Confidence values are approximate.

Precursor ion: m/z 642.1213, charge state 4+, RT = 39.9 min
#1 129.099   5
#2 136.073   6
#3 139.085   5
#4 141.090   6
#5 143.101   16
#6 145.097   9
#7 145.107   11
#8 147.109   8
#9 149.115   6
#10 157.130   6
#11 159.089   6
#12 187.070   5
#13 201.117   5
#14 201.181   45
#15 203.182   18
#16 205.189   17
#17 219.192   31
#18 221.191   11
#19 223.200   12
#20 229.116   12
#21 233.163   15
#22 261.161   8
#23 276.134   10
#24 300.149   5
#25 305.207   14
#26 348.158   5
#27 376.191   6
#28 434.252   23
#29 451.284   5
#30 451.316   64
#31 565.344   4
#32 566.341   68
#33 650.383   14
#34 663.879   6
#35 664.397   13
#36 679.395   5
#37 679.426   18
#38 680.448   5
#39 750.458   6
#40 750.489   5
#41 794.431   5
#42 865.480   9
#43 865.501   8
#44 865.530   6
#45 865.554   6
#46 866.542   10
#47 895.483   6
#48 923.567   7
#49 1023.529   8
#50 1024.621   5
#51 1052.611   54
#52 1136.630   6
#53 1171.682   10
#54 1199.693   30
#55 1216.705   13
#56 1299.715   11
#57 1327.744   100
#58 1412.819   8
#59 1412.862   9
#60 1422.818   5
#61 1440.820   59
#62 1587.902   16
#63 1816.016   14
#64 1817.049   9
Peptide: (itraq8)-EK(itraq8)GEFQLFLDALDK(itraq8) - 0.99
Elemental formula: C97[13C]21H189N26[15N]3O33; Calculated mass: 2564.4618 Da; Precursor error: -2.2 ppm; Matched intensity: 58%; Bond coverage: 13 of 13; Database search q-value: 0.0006; Taxon: Felis catus
Identified fragments: 451.316 = y1 | 566.341 = y2 | 679.426 = y3 | 750.458 = y4 | 865.501 = y5 | 434.252 = b1 | 866.542 = b2 | 923.567 = b3 | 1052.611 = b4 | 1199.693 = b5 | 1327.744 = b6 | 1440.820 = b7 | 1587.902 = b8 | 1816.016 = b10 | 1422.818 = b7-H2O | 1024.621 = a4 | 1171.682 = a5 | 1412.819 = a7 | 187.070 = int(GE) | 229.116 = int(LD) | 233.163 = int(LF-CO) | 261.161 = int(LF) | 276.134 = int(FQ)

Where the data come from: The sample analysed here came from Felis catus. The sample: time: 7 days post-infection. Digestion protease: trypsin. Measured on TripleTOF 5600.